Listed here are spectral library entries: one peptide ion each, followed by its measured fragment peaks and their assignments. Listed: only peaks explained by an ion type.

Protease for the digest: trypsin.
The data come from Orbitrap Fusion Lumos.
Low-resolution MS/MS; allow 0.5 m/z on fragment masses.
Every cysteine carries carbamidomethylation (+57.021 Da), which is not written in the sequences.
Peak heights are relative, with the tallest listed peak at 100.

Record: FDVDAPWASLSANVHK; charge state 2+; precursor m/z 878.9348
1. 130.1, 24 y1-17
2. 147.1, 48 y1
3. 159.2, 14 immonium W
4. 235.1, 20 a2
5. 263.1, 69 b2
6. 284.2, 57 y2
7. 334.2, 26 a3
8. 362.3, 14 b3
9. 383.2, 18 y3
10. 449.2, 46 a4
11. 477.2, 38 b4
12. 497.3, 16 y4
13. 520.3, 19 a5
14. 568.3, 15 y5
15. 605.5, 60 y11^2+
16. 641.0, 12 y12^2+
17. 655.5, 32 y6
18. 768.4, 23 y7
19. 855.5, 55 y8
20. 926.5, 57 y9
21. 1112.6, 27 y10
22. 1209.6, 100 y11
23. 1210.7, 26 y11 13C
Match confidence: confident

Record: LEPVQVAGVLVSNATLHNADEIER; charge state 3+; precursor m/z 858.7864
1. 110.1, 19 immonium H
2. 175.2, 29 y1
3. 215.2, 53 a2
4. 243.2, 50 b2
5. 340.2, 34 b3
6. 417.3, 19 y3
7. 529.2, 17 y4-17
8. 546.3, 42 y4
9. 547.3, 14 y4 13C
10. 567.4, 16 b5
11. 666.5, 13 b6
12. 732.3, 15 y6
13. 735.5, 37 y13^2+
14. 778.4, 16 y22^3+
15. 785.1, 47 y14^2+
16. 846.4, 39 y7
17. 891.2, 22 y16^2+
18. 910.7, 13 y17-18^2+
19. 919.4, 33 y17^2+
20. 955.3, 100 y18^2+
21. 983.5, 43 y8
22. 984.5, 26 y8 13C
23. 1004.7, 40 y19^2+
24. 1068.8, 36 y20^2+
25. 1096.6, 15 y9
26. 1197.6, 15 y10
Match confidence: confident

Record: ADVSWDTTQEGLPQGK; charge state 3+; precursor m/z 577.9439
1. 147.1, 13 y1
2. 159.1, 24 immonium W
3. 187.2, 27 b2 or y2-17
4. 204.2, 13 y2
5. 215.2, 95 y4^2+
6. 286.2, 14 b3
7. 355.2, 12 b4-18
8. 373.2, 12 b4
9. 429.3, 100 y4
10. 430.2, 14 y4 13C
11. 542.4, 14 y5
12. 599.4, 36 y6
13. 652.3, 23 b12^2+
14. 674.4, 22 b6
15. 728.4, 32 y7
Match confidence: confident

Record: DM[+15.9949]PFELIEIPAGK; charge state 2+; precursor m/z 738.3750
1. 120.2, 10 immonium F
2. 147.2, 8 y1
3. 204.2, 14 y2
4. 245.1, 22 b2-18
5. 263.1, 22 b2
6. 275.3, 8 y3
7. 354.2, 7 y4-18
8. 372.3, 100 y4
9. 373.2, 6 y4 13C
10. 467.3, 7 y5-18
11. 485.4, 23 y5
12. 598.4, 7 y11-18^2+
13. 607.4, 16 y11^2+
14. 614.4, 18 y6
15. 636.3, 7 b5
16. 727.5, 20 y7
17. 729.4, 27 precursor-18^2+
18. 840.5, 17 y8
19. 969.7, 17 y9
20. 1116.6, 9 y10
21. 1213.8, 12 y11
Match confidence: confident